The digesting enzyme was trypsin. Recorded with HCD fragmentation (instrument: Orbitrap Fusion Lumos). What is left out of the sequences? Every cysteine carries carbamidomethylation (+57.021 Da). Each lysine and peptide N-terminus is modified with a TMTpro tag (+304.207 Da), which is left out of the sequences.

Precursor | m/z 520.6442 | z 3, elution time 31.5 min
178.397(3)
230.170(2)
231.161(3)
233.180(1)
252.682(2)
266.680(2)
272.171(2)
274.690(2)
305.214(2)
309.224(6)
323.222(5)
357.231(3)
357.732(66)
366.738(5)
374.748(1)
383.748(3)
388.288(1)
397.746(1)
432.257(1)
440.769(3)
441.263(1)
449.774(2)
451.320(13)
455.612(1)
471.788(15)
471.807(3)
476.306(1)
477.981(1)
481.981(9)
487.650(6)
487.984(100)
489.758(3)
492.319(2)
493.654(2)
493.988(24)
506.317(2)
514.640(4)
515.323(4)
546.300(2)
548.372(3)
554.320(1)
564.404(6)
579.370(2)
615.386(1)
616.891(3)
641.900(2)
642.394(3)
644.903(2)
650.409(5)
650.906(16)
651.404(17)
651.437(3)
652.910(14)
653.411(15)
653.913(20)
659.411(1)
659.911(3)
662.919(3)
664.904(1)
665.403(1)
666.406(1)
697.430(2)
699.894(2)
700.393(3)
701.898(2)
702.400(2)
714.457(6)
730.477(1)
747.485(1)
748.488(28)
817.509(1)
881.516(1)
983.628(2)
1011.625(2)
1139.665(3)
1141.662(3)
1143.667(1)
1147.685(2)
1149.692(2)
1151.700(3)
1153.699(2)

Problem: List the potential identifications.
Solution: RAIS(ph)PSIK
Assignment confidence: high

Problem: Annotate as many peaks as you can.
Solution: 231.16 -> b(1) 2+, 266.68 -> b(2) 2+, 305.21 -> tag ion, 323.22 -> b(3) 2+, 357.73 -> b(4)-H3PO4 2+, 374.75 -> y(4) 2+, 449.77 -> b(6)-H3PO4 2+, 451.32 -> y(1), 487.98 -> precursor-H3PO4 3+, 489.76 -> b(6)-H2O 2+, 506.32 -> b(7)-H3PO4 2+, 514.64 -> precursor-H2O 3+, 515.32 -> b(2)-NH3, 546.30 -> b(7)-H2O 2+, 564.40 -> y(2), 651.44 -> y(3), 714.46 -> b(4)-H3PO4, 730.48 -> y(4)-H2O, 748.49 -> y(4), 817.51 -> y(5)-H3PO4, 1011.63 -> b(7)-H3PO4

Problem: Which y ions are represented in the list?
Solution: y1, y2, y3 and y4.

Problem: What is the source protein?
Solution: Integrator complex subunit 1 (INTS1, Q8N201), residues 101 to 108.

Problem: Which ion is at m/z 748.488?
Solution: Ion y(4) is the peak at m/z 748.488: the last 4 residues (PSIK), charge 1+.

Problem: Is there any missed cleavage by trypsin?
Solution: 1 (after R1).